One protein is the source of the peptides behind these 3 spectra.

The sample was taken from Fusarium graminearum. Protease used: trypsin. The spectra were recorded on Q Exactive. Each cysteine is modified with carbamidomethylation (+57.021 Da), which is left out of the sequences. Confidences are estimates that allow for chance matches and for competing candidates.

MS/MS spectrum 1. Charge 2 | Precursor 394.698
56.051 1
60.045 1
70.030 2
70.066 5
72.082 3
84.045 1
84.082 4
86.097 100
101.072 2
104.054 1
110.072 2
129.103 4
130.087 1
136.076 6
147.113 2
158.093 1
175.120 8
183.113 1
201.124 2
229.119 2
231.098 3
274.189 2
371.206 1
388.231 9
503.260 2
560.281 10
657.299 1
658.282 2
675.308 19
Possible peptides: {"LDGDNVR": "very strong, 99%"}
Annotated peaks: 72.08 [V immonium] | 86.10 [L/I immonium] | 158.09 [y1-NH3] | 175.12 [y1] | 201.12 [a2] | 229.12 [b2] | 274.19 [y2] | 371.21 [y3-NH3] | 388.23 [y3] | 503.26 [y4] | 560.28 [y5] | 657.30 [y6-H2O] | 658.28 [y6-NH3] | 675.31 [y6]

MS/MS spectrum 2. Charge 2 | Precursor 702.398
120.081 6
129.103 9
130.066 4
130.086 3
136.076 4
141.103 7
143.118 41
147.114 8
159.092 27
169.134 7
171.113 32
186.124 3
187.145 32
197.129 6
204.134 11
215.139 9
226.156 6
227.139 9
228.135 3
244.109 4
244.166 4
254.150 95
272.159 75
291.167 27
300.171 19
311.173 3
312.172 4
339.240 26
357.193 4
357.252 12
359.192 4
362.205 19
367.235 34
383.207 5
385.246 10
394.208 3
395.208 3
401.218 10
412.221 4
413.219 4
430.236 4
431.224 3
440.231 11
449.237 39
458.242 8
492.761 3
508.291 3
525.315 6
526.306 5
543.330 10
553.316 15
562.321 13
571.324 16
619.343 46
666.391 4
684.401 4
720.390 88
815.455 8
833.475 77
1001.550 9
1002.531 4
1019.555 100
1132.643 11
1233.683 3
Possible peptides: {"GLTIWLTGLSASGK": "very strong, 99%"}
Annotated peaks: 129.10 [y1-H2O] | 130.09 [y1-NH3] | 143.12 [a2] | 147.11 [y1] | 159.09 [W immonium] | 171.11 [b2] | 186.12 [y2-H2O] | 187.15 [LT-CO internal] | 197.13 [LT-H2O internal] | 204.13 [y2] | 215.14 [LT internal] | 244.17 [a3] | 254.15 [b3-H2O] | 272.16 [b3] | 291.17 [y3] | 300.17 [IW internal] | 357.25 [a4] | 359.19 [TGLS internal] | 362.21 [y4] | 367.24 [b4-H2O] | 383.21 [TIW-H2O internal] | 385.25 [b4] | 401.22 [TIW internal] | 431.22 [y5-H2O] | 449.24 [y5] | 458.24 [WLTG internal] | 543.33 [a5] | 553.32 [b5-H2O] | 562.32 [y6] | 571.32 [b5] | 619.34 [y7] | 720.39 [y8] | 833.48 [y9] | 1001.55 [y10-H2O] | 1002.53 [y10-NH3] | 1019.56 [y10] | 1132.64 [y11] | 1233.68 [y12]

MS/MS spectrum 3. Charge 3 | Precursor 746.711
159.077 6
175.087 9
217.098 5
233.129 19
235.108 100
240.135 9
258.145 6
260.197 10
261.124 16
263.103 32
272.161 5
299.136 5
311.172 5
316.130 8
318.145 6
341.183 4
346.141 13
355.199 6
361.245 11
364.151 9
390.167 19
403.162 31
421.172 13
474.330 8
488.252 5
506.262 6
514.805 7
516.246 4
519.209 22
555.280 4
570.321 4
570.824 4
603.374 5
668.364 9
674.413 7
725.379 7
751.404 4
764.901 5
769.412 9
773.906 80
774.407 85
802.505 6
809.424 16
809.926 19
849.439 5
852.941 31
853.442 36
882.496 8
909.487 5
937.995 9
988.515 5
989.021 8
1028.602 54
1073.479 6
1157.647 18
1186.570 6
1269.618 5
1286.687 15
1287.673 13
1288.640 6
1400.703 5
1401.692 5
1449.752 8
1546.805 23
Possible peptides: {"DFTGISAPYEEPEKAEITIK": "very strong, 99%"}
Annotated peaks: 159.08 [TG internal] | 233.13 [PY-CO internal] | 235.11 [a2] | 240.14 [EK-H2O internal] | 258.15 [EK internal] | 260.20 [y2] | 261.12 [PY internal] | 263.10 [b2] | 272.16 [TGI internal] | 346.14 [b3-H2O] | 355.20 [PEK internal] | 361.25 [y3] | 364.15 [b3] | 390.17 [PYE internal] | 403.16 [b4-H2O] | 421.17 [b4] | 474.33 [y4] | 514.81 [y9++] | 516.25 [b5-H2O] | 519.21 [PYEE internal] | 555.28 [PEKAE internal] | 570.32 [y10-H2O++] | 570.82 [y10-H2O++ M+1] | 603.37 [y5] | 668.36 [PEKAEI internal] | 674.41 [y6] | 725.38 [y12++] | 764.90 [y13-H2O++] | 773.91 [y13++] | 774.41 [y13++ M+1] | 802.51 [y7] | 809.42 [y14++] | 809.93 [y14++ M+1] | 852.94 [y15++] | 853.44 [y15++ M+1] | 909.49 [y16++] | 938.00 [y17++] | 988.52 [y18++] | 989.02 [y18++ M+1] | 1028.60 [y9] | 1157.65 [y10] | 1286.69 [y11] | 1449.75 [y12] | 1546.81 [y13]

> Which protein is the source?
Adenylyl-sulfate kinase (FUG_LOCUS580606, A0A2H3GEL7, Gibberella zeae).

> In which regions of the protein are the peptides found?
GLTIWLTGLSASGK (24-37), LDGDNVR (58-64), DFTGISAPYEEPEKAEITIK (162-181).

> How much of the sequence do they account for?
The covered part amounts to 41 of 207 residues (20%).